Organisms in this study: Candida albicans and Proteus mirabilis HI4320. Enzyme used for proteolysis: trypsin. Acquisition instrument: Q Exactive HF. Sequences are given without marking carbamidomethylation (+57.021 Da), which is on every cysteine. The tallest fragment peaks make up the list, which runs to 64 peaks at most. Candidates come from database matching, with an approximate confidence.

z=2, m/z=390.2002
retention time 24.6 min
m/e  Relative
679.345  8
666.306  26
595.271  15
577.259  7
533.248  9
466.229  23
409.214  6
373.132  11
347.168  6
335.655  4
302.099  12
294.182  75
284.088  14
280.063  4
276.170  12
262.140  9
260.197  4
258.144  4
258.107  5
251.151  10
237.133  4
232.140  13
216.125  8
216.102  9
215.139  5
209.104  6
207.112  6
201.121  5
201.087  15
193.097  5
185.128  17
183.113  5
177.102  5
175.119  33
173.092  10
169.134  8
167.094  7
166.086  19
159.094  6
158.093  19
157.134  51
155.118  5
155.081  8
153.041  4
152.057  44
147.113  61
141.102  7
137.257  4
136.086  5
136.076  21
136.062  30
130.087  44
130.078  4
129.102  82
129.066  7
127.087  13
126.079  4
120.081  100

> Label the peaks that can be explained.
147.113 [y1]; 294.182 [y2]; 466.229 [y4]; 595.271 [y5]; 666.306 [y6]; 185.128 [b2]; 129.102 [y1-18]; 130.087 [y1-17]; 276.170 [y2-18]; 577.259 [y5-18]; 157.134 [a2]; 173.092 [internal-AE-28]; 201.087 [internal-AE]; 258.107 [internal-AEG]; 284.088 [internal-EGD-18]; 302.099 [internal-EGD]; 373.132 [internal-AEGD]; 120.081 [Imm-F]

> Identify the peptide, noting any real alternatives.
LAEGDFK (high)

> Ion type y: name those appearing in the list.
y1, y2, y4, y5 and y6.

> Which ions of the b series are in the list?
b2.

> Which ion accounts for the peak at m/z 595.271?
The ion observed at m/z 595.271 is y5. It represents the last 5 residues (EGDFK), charge 1+.

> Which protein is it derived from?
Porphyrin biosynthesis protein (hemY, B4F1X0, Proteus mirabilis), residues 95 to 101.